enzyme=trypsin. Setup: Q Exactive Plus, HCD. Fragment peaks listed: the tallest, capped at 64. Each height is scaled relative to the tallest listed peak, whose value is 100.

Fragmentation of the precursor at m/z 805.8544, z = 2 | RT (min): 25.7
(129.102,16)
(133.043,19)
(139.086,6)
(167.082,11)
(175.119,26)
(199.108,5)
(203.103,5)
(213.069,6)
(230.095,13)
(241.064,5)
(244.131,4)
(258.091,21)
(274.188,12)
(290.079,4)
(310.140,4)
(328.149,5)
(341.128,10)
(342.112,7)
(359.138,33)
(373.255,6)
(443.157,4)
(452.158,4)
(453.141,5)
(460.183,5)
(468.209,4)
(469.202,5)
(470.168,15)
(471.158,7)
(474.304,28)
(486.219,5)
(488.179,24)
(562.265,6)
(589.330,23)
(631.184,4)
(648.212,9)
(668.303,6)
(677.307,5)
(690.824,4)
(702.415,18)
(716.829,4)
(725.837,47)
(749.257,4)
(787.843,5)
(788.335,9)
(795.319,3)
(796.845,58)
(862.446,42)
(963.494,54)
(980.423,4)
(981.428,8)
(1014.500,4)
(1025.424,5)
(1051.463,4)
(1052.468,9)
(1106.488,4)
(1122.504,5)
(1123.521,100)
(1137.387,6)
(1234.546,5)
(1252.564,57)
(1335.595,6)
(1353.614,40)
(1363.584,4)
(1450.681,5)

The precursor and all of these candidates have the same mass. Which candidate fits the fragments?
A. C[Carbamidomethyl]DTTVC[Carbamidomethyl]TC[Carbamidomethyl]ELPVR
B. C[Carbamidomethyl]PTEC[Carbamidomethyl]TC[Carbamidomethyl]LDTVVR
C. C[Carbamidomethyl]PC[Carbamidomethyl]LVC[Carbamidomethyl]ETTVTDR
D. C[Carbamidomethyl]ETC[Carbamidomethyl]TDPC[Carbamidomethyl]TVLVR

Select B (C[Carbamidomethyl]PTEC[Carbamidomethyl]TC[Carbamidomethyl]LDTVVR).

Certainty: very high, 99%
Explained peaks: 1123.521: y9, 796.845: prec-18(2+), 1252.564: y10, 963.494: y8, 725.837: y12(2+), 862.446: y7, 1353.614: y11, 359.138: b3, 474.304: y4, 175.119: y1, 488.179: b4, 589.330: y5, 258.091: b2, 133.043: a1, 702.415: y6, 470.168: b4-18, 230.095: a2, 274.188: y2, 341.128: b3-18, 648.212: b5, 373.255: y3, 668.303: y11-18(2+), 562.265: y9(2+), 1335.595: y11-18, 1234.546: y10-18, 677.307: y11(2+), 199.108: internal-PT, 328.149: internal-PTE, 460.183: a4, 716.829: y12-18(2+), 310.140: internal-PTE-18, 1106.488: y9-17, 749.257: b6, 290.079: internal-EC[Carbamidomethyl]